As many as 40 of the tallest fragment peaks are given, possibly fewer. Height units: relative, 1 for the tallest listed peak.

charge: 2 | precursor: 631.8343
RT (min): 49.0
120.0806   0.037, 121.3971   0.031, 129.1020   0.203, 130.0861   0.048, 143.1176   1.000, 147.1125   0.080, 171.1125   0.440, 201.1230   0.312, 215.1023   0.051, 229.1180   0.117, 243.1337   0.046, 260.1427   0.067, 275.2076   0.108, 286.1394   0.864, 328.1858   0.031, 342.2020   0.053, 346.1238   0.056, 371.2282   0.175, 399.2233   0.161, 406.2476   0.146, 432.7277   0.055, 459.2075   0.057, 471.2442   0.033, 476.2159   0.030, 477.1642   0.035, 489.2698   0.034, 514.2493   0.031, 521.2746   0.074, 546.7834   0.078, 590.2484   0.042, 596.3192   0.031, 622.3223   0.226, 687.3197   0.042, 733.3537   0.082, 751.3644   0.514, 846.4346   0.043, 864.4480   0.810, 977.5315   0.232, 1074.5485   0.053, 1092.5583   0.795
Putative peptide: AVDIIETDMKK [99%]
Mods: none | Chemical formula: C54H95N13O19S | Theoretical neutral mass: 1261.6588 Da | Intensity explained: 98% | Neutral mass: 1261.654 Da | Specificity: one end was not made by the enzyme
Ion assignments: y1 at 147.1125, y2 at 275.2076, y3 at 406.2476, y4 at 521.2746, y5 at 622.3223, y6 at 751.3644, y7 at 864.4480, y7^2 at 432.7277, y8 at 977.5315, y8^2 at 489.2698, y9 at 1092.5583, y9^2 at 546.7834, y10^2 at 596.3192, b2 at 171.1125, b3 at 286.1394, b4 at 399.2233, y1-18 at 129.1020, y1-17 at 130.0861, y6-18 at 733.3537, y7-18 at 846.4346, y9-18 at 1074.5485, a2 at 143.1176, a4 at 371.2282, internal DI-28 at 201.1230, internal VD at 215.1023, internal DI at 229.1180, internal IE at 243.1337, internal MK at 260.1427, internal VDI at 328.1858, internal DII at 342.2020, internal ETD at 346.1238, internal IETD at 459.2075, internal DIIE at 471.2442, internal TDMK at 476.2159, internal ETDM at 477.1642

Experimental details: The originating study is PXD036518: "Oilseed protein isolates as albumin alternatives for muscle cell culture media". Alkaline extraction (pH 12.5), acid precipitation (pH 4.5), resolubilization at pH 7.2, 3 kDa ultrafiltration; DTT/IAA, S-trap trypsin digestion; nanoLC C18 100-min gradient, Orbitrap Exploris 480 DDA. Conditions of this sample: organism: Brassica napus; material: rapeseed protein isolate; extract: alkaline extraction, acid precipitation, soluble at pH 7.2, ultrafiltration 3 kDa. The enzyme used for digestion was trypsin. The peptide ions were fragmented by HCD; the mass spectrometer was Orbitrap Exploris 480.